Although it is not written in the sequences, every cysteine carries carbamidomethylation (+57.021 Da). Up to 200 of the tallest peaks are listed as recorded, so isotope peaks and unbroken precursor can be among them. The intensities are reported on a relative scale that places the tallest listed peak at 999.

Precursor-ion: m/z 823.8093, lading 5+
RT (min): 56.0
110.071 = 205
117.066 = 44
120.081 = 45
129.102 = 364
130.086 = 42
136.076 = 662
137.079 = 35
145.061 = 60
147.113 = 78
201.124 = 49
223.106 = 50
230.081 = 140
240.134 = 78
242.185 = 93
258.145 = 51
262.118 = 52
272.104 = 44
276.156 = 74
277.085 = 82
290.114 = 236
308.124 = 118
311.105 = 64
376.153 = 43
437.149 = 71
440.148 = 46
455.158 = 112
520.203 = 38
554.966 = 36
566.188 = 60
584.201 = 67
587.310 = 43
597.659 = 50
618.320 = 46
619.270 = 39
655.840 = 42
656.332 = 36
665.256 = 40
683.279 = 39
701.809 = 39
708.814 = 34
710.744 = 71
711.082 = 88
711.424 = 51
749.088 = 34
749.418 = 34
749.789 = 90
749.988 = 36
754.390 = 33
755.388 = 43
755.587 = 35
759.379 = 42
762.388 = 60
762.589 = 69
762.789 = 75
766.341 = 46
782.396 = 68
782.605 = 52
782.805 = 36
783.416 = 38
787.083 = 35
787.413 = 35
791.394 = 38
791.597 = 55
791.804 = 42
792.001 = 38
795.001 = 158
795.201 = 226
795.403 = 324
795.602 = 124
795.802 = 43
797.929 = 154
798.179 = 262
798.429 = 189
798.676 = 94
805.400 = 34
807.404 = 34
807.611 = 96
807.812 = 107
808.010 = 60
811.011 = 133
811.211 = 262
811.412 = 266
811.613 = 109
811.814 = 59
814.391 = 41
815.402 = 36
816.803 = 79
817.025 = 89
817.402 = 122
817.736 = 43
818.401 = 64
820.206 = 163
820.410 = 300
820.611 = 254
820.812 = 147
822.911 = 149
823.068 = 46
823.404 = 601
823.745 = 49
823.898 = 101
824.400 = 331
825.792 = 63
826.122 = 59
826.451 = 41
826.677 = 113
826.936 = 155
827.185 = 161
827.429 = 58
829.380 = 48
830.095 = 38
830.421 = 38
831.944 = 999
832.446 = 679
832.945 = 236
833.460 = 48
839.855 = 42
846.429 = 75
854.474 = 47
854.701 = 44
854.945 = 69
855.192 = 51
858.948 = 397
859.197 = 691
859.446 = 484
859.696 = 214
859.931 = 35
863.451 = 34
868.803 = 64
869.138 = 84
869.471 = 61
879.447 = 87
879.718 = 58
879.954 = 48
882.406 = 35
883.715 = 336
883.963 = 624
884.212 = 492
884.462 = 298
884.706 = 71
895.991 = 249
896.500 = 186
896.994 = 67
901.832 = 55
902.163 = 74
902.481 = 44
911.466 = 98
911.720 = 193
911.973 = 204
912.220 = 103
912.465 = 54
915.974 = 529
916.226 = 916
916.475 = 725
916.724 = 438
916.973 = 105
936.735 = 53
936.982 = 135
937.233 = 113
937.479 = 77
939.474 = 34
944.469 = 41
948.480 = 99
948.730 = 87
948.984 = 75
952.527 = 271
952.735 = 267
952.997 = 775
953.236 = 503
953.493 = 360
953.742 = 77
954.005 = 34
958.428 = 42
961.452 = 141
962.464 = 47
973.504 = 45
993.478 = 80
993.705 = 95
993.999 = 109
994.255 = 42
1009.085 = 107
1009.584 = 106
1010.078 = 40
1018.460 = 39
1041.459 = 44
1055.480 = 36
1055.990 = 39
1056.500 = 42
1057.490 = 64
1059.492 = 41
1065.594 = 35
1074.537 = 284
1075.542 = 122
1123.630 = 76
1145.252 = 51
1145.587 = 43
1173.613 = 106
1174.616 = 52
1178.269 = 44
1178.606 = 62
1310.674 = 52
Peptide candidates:
1) GSYM(ox)EVEDNRSQVETEDLILKPGVVHVIDIDRGEEK - 0.99
Theoretical neutral mass: 4114.0165 Da | Backbone bonds with an ion: 24 of 35 | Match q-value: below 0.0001 | Protein: Aquaporin-4 (Aqp4, P55088) | Residues: 275-310 | Protein's organism: Mus musculus | Order not fixed by the main ion series: G1-S2, E7-R10, S11-Q12, T15-E16, G23-V25, I30-D31, R32-E34
Assigned peaks: 831.944: y15++; 832.446: y15++ M+1; 136.076: Imm-Y; 129.102: y1-H2O; 795.403: y34^5 M+2; 820.410: prec-NH3^5; 1074.537: y9; 952.527: y17++; 811.412: prec-CH4SO^5 M+2; 811.211: prec-CH4SO^5 M+1; 820.611: prec-NH3^5 M+1; 895.991: y16++; 290.114: b3-H2O; 832.945: y15++ M+2; 795.201: y34^5 M+1; 110.071: Imm-H; 896.500: y16++ M+1; 820.206: prec-H2O^5; 795.001: y34^5; 820.812: prec-NH3^5 M+2; 961.452: y8; 811.011: prec-CH4SO^5; 795.602: y34^5 M+3; 1075.542: y9 M+1; 308.124: b3; 455.158: b4; 811.613: prec-CH4SO^5 M+3; 1009.085: y18++; 1173.613: y10; 1009.584: y18++ M+1; 711.082: y19+++ M+1; 869.138: y23+++ M+1; 147.113: y1; 846.429: y7; 762.789: y33^5 M+2; 902.163: y24+++ M+1; 276.156: y2; 710.744: y19+++; 437.149: b4-H2O; 762.589: y33^5 M+1; 896.994: y16++ M+2; 584.201: b5; 868.803: y23+++; 825.792: y22+++; 869.471: y23+++ M+2; 762.388: y33^5; 145.061: b2; 566.188: b5-H2O; 826.122: y22+++ M+1; 901.832: y24+++; 1310.674: y11; 1174.616: y10 M+1; 258.145: y2-H2O; 597.659: y16+++; 618.320: y5; 440.148: int(YM(ox)E); 973.504: y26+++; 117.066: a2; 587.310: y10++; 376.153: int(M(ox)EV); 655.840: y11++; 130.086: y1-NH3; 826.451: y22+++ M+2; 665.256: b6-H2O; 1010.078: y18++ M+2; 619.270: b6-CH4SO; 683.279: b6; 520.203: b5-CH4SO; 783.416: y14++; 554.966: y15+++; 137.079: Imm-Y M+1; 749.088: y20+++; 749.418: y20+++ M+1

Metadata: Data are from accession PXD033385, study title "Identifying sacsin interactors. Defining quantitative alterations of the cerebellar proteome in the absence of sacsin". The study's record names Homo sapiens and Mus musculus. The sample: strain: C57BL/6; material: cerebellum; genotype: Sacs knockout; extract: whole tissue lysate (8 M urea); method: Orbitrap Exploris 480. Digestion of the proteins employed trypsin. The fragmentation method was HCD.